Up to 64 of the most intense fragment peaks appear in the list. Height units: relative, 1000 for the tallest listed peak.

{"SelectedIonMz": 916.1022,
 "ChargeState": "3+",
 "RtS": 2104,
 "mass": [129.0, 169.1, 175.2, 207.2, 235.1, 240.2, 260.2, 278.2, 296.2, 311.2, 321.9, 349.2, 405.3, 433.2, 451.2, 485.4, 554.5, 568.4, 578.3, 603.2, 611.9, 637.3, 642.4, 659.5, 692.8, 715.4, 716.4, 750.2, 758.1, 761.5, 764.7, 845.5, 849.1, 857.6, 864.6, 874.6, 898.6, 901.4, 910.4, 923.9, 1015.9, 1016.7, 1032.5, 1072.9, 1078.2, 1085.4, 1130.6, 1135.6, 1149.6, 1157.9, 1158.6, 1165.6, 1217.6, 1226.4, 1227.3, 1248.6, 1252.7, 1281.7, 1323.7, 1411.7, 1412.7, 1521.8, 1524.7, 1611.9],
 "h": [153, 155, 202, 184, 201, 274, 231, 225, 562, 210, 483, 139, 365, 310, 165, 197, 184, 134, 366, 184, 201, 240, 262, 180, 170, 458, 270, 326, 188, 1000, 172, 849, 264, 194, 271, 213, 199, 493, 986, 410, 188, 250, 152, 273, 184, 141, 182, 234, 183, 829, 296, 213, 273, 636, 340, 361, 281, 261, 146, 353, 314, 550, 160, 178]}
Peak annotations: 175.2 is y1; 278.2 is b3-H2O; 296.2 is b3; 349.2 is y3; 405.3 is a4; 433.2 is b4; 451.2 is b9(2+) or y7(2+); 568.4 is b11(2+); 578.3 is y5; 603.2 is b6; 611.9 is b12(2+); 659.5 is b13-H2O(2+); 715.4 is y6; 750.2 is b14(2+); 849.1 is b16-H2O(2+); 901.4 is y7; 910.4 is parent-H2O(3+); 1015.9 is y17(2+); 1016.7 is b18(2+); 1032.5 is y8; 1072.9 is y18(2+); 1085.4 is b19(2+); 1135.6 is b11; 1157.9 is y20(2+); 1226.4 is y21(2+); 1248.6 is y10; 1411.7 is y11; 1412.7 is y11 isotope; 1524.7 is y12; 1611.9 is y13
Hits:
- GTHHGLLANPHSIYSEMWHTQSSR, probability 99%
PTMs: none | Chemical formula: C119H176N38O36S | Precursor mass error: +0.6 ppm | Share of listed intensity explained: 50% | Species: Homo sapiens | Neutral mass: 2745.285 Da | Residues the ladder does not order: G1-H3, G5-L6, A8-H11, S15-E16, T20-Q21

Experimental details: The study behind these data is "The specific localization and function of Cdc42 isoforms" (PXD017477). This sample is of Homo sapiens origin. Recorded for this sample: strain: HEK; material: cell lysate; extract: GFP-Trap immunoprecipitation, on-bead trypsin/LysC digest; time: 2 days after transfection. The peptides come from proteins digested with trypsin. The measurements used Orbitrap Fusion as the mass spectrometer and HCD for fragmentation. Fragment masses are of low resolution, good to about 0.5 m/z.